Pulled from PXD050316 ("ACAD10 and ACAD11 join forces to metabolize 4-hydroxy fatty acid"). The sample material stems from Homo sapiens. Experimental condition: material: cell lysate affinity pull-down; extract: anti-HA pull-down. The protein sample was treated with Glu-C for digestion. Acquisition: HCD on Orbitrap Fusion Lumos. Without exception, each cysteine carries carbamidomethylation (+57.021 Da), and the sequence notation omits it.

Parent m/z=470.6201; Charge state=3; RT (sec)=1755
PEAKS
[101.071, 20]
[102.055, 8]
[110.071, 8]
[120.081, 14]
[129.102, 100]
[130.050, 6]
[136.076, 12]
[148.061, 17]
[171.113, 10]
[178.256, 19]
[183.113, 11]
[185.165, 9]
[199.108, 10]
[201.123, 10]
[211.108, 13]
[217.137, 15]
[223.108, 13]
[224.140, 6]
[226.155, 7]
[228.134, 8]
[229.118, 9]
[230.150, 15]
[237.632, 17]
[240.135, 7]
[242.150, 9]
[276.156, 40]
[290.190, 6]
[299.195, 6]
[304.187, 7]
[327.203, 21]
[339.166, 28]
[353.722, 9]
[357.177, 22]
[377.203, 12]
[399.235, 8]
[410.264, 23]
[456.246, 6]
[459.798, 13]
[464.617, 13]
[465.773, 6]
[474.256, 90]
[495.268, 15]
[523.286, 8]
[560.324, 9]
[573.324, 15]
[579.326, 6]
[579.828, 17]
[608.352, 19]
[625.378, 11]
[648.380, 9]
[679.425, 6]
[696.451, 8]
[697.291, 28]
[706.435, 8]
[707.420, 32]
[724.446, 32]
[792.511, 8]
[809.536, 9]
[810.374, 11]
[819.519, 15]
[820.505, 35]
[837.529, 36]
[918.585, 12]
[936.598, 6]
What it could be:
1. QAVRGLVLVPTKE 98%
Molecular formula: C63H112N18O18; Explained intensity: 58%; Cleavages seen: 7 of 12; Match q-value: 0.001
Peaks accounted for: 148.061 -> y1+, 276.156 -> y2+, 377.203 -> y3+, 474.256 -> y4+, 237.632 -> y4++, 573.324 -> y5+, 625.378 -> b6+, 724.446 -> b7+, 837.529 -> b8+, 936.598 -> b9+, 130.050 -> y1-H2O+, 456.246 -> y4-H2O+, 229.118 -> y4-NH3++, 495.268 -> b5-NH3+, 608.352 -> b6-NH3+, 304.187 -> b6-H2O++, 706.435 -> b7-H2O+, 707.420 -> b7-NH3+, 353.722 -> b7-H2O++, 819.519 -> b8-H2O+, 820.505 -> b8-NH3+, 410.264 -> b8-H2O++, 918.585 -> b9-H2O+, 459.798 -> b9-H2O++, 101.071 -> a1+, 696.451 -> a7+, 809.536 -> a8+, 464.617 -> precursor-H2O+++, 171.113 -> int AV, 199.108 -> int PT, 230.150 -> int TK, 327.203 -> int PTK, 102.055 -> imm E